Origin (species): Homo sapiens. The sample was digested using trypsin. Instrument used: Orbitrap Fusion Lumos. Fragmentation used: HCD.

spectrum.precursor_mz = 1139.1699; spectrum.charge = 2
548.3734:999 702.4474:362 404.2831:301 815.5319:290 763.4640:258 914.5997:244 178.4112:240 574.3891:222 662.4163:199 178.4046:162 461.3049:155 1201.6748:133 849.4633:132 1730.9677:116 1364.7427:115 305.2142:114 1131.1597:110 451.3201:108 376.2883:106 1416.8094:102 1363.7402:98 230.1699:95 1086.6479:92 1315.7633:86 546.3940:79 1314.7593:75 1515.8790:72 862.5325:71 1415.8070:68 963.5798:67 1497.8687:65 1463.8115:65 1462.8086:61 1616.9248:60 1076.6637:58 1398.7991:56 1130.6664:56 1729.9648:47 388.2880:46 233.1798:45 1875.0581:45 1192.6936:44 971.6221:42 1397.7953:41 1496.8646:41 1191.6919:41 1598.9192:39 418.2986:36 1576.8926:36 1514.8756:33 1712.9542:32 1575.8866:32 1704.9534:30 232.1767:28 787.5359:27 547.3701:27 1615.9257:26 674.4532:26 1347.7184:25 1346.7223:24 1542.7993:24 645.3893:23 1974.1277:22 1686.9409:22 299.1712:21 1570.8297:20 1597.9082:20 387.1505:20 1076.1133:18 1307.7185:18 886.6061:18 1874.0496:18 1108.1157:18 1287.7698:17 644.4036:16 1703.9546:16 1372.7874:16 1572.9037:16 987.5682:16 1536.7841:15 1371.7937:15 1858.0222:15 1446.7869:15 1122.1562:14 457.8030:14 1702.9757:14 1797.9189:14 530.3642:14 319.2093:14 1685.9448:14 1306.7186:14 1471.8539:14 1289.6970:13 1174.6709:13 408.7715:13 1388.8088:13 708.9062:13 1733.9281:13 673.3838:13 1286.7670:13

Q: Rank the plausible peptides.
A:
- [TMTpro]-VGIQIVGDDLTVTNPK[TMTpro] - 0.99

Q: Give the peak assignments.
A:
* 548.3734 = y2
* 702.4474 = b4
* 404.2831 = b1
* 815.5319 = b5
* 763.4640 = y4
* 914.5997 = b6
* 574.3891 = b3
* 662.4163 = y3
* 461.3049 = b2
* 1201.6748 = b9
* 1364.7427 = y10 iso1
* 305.2142 = intact tag
* 1131.1597 = prec-NH3^2 iso1
* 451.3201 = y1
* 376.2883 = a1
* 1416.8094 = b11 iso1
* 1363.7402 = y10
* 1086.6479 = b8
* 1315.7633 = b10 iso1
* 546.3940 = a3
* 1314.7593 = b10
* 862.5325 = y5
* 1415.8070 = b11
* 963.5798 = y6
* 1497.8687 = b12-H2O iso1
* 1463.8115 = y11 iso1
* 1462.8086 = y11
* 1076.6637 = y7
* 1398.7991 = b11-H2O iso1
* 1130.6664 = prec-NH3^2
* 1729.9648 = b14
* 1192.6936 = y8 iso1
* 971.6221 = b7
* 1397.7953 = b11-H2O
* 1496.8646 = b12-H2O
* 1191.6919 = y8
* 1598.9192 = b13-H2O iso1
* 1576.8926 = y12 iso1
* 1514.8756 = b12
* 1712.9542 = b14-NH3
* 1575.8866 = y12
* 1704.9534 = y13 iso1
* 787.5359 = a5
* 1615.9257 = b13
* 674.4532 = a4
* 1347.7184 = y10-NH3 iso1
* 1346.7223 = y10-NH3
* 645.3893 = y3-NH3
* 1686.9409 = y13-H2O iso1
* 299.1712 = int. GIQ
* 1597.9082 = b13-H2O
* 387.1505 = int. VGDD
* 1307.7185 = y9 iso1
* 886.6061 = a6
* 1874.0496 = y15
* 1287.7698 = a10 iso1
* 644.4036 = y3-H2O
* 1703.9546 = y13
* 530.3642 = y2-H2O
* 1685.9448 = y13-H2O
* 1306.7186 = y9
* 1289.6970 = y9-NH3
* 1174.6709 = y8-NH3
* 1286.7670 = a10

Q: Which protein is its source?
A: Gamma-enolase (ENO2, P09104), residues 311 to 326.

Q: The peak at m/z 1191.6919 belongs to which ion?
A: What appears at m/z 1191.6919 is y8, namely the last 8 residues (DLTVTNPK), charge 1+.